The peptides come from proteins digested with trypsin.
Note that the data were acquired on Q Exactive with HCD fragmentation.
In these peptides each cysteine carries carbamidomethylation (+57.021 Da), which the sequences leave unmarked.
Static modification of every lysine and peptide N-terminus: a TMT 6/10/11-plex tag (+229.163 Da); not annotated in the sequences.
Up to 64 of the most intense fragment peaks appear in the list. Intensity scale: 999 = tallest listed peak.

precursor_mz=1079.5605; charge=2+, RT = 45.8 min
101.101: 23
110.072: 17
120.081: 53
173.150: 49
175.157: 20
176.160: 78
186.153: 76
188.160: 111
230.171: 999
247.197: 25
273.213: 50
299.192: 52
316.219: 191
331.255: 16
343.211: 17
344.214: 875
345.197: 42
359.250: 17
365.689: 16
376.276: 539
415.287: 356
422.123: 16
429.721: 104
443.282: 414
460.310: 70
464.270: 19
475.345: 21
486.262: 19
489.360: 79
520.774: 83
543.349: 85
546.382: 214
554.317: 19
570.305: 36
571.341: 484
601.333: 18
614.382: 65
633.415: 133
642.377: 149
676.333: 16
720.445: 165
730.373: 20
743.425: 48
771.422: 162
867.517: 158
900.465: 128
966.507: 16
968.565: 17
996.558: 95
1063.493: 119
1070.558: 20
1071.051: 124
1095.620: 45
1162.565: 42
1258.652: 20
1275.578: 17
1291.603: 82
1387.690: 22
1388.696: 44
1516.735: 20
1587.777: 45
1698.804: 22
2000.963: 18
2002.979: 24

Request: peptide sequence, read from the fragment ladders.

Precursor neutral mass is 2157.106 Da (m/z 1079.5605, charge state 2+).

y series, C-terminal end first, starting from the mass of water plus a proton (19.018):
y1 376.276: +357.258 = K(+229.16)
y2 489.360: +113.084 = L/I
y3 546.382: +57.022 = G
y4 633.415: +87.033 = S
y5 720.445: +87.030 = S
y6 867.517: +147.072 = F
y7 996.558: +129.041 = E
y8 1095.620: +99.062 = V
y9 1258.652: +163.032 = M(+31.99)
y10 1387.690: +129.038 = E
y11 1516.735: +129.045 = E
y12 1587.777: +71.042 = A
Interval from the last y ion to the full peptide (MH+): 570.34 = an open gap

b ions read from the N-terminal end; the starting point is a proton (1.007):
b1 344.214: +343.207 = N with the terminal +229.16
b2 443.282: +99.068 = V
b3 571.341: +128.059 = Q
b4 642.377: +71.036 = A
b5 771.422: +129.045 = E
b6 900.465: +129.043 = E
b7 1063.493: +163.028 = M(+31.99)
b8 1162.565: +99.072 = V
b9 1291.603: +129.038 = E

Peptide: NVQAEEM(+31.99)VEFSSGLK | calculated mass: 2157.103 Da. These steps cannot tell L from I.

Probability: 0.90
Labelled peaks: 230.17 [whole tag], 344.21 [b(1)], 376.28 [y(1)], 571.34 [b(3)], 443.28 [b(2)], 415.29 [a(2)], 546.38 [y(3)], 316.22 [a(1)], 720.45 [y(5)], 771.42 [b(5)], 867.52 [y(6)], 642.38 [b(4)], 633.42 [y(4)], 900.47 [b(6)], 1071.05 [parent-NH3 2+], 1063.49 [b(7)], 996.56 [y(7)], 543.35 [a(3)], 1291.60 [b(9)], 489.36 [y(2)], 614.38 [a(4)], 120.08 [immonium F], 743.43 [a(5)], 1587.78 [y(12)], 1095.62 [y(8)], 1162.57 [b(8)], 1698.80 [y(13)-NH3], 1387.69 [y(10)], 1258.65 [y(9)], 1516.74 [y(11)], 1070.56 [parent-H2O 2+], 554.32 [b(3)-NH3], 359.25 [y(1)-NH3], 422.12 [internal EEM(+31.99)]